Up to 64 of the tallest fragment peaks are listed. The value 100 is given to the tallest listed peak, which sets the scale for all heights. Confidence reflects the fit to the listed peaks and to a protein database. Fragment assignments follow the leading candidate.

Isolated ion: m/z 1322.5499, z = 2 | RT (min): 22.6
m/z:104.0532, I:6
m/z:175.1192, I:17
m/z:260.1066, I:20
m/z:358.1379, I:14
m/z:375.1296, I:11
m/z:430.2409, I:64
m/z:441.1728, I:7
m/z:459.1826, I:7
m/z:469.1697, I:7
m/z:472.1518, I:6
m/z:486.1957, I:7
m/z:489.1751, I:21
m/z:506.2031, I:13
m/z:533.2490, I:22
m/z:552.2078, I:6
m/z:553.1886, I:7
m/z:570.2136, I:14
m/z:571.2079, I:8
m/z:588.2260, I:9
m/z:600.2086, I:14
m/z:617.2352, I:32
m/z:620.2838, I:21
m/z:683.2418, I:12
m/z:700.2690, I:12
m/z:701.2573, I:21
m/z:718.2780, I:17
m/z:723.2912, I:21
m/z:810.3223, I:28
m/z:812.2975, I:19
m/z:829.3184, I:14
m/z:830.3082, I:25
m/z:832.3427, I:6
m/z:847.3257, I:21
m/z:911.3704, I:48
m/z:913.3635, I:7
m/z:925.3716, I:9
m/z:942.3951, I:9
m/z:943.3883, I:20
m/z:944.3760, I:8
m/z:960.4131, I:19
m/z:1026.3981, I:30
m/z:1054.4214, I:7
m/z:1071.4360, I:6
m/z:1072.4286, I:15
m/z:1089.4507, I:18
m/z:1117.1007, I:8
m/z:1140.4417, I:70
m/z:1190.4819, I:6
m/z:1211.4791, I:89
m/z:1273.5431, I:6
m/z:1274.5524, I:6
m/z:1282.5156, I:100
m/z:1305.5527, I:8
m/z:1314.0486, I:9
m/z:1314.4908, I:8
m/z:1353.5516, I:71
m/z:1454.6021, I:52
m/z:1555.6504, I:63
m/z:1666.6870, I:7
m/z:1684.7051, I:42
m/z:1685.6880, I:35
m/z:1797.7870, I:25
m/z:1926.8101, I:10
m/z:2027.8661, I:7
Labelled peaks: y1+ +R (175.12), y4+ +PSA (430.24), y5+ +C (533.25), y6+ +S (620.28), y7+ +C (723.29), y8+ +S (810.32), y9+ +T (911.37), y10+ +D (1026.40), y11+ +N (1140.44), y12+ +A (1211.48), y13+ +A (1282.52), y14+ +A (1353.55), y15+ +T (1454.60), y16+ +T (1555.65), y17+ +E (1684.71), y18+ +L (1797.79), y19+ +E (1926.81), y20+ +T (2027.87), b2+ +MQ (260.11), b3+ +D (375.13), b4+ +N (489.18), b5+ +Q (617.24), b6+ +T (718.28), b7+ +E (847.33), b8+ +L (960.41), b9+ +E (1089.45), y17-H2O+ (1666.69), b4-NH3+ (472.15), b5-NH3+ (600.21), b6-H2O+ (700.27), b6-NH3+ (701.26), b7-H2O+ (829.32), b8-H2O+ (942.40), b8-NH3+ (943.39), b9-H2O+ (1071.44), b9-NH3+ (1072.43), b11-H2O+ (1273.54), p-NH3++ (1314.05), QDN internal (358.14), DNQT internal (459.18), QDNQ internal (486.20), imm(M) (104.05), b11-H2O+ iso1 (1274.55)
Match: MQDNQTELETTAAANDTSCSCPSAR
Confidence: 0.99
Calculated monoisotopic mass: 2643.0847 Da; Share of listed intensity explained: 83%; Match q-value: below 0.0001; Protein: DUF883 domain-containing protein (Amuc_0162, B2ULW2); Location: 1-25; Protein's organism: Akkermansia muciniphila; Order taken from the database: M1-Q2, P22-A24

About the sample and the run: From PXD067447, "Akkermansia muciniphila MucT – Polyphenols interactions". The material is from Akkermansia muciniphila ATCC BAA-835. Proteolysis: trypsin. Note that the data were acquired on Orbitrap Exploris 480 with HCD fragmentation.